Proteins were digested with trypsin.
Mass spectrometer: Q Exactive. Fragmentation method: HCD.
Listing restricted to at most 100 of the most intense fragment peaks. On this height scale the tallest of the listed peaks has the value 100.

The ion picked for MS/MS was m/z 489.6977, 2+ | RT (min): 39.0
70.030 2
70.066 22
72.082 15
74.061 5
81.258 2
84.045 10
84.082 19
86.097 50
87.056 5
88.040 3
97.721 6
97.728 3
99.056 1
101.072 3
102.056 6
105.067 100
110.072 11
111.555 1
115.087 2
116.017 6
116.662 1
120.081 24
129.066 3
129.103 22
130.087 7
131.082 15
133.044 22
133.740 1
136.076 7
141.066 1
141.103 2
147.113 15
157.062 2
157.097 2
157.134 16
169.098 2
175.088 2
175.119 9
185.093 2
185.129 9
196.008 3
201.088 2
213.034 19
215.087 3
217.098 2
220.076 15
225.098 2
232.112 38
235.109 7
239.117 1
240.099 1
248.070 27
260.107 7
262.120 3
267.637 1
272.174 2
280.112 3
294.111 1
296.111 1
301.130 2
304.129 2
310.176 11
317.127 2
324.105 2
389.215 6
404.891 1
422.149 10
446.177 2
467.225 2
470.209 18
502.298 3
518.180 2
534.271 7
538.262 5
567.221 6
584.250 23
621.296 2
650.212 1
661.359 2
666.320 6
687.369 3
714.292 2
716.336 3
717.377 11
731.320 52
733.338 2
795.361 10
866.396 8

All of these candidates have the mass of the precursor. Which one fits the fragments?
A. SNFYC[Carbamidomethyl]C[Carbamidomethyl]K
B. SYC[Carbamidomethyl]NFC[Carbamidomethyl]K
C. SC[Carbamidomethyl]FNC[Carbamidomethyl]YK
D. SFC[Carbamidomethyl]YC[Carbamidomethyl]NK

The answer is C.

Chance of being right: 0.99
Ion assignments: 731.320 y5+, 248.070 b2+, 120.081 imm. F, 584.250 y4+, 133.044 imm. C(cam), 129.103 y1-H2O+, 84.082 imm. K-NH3, 470.209 y3+, 220.076 a2+, 147.113 y1+, 310.176 y2+, 422.149 internal C[Carbamidomethyl]FN, 136.076 imm. Y, 130.087 y1-NH3+, 567.221 y4-NH3+, 87.056 imm. N, 446.177 y6++, 714.292 y5-NH3+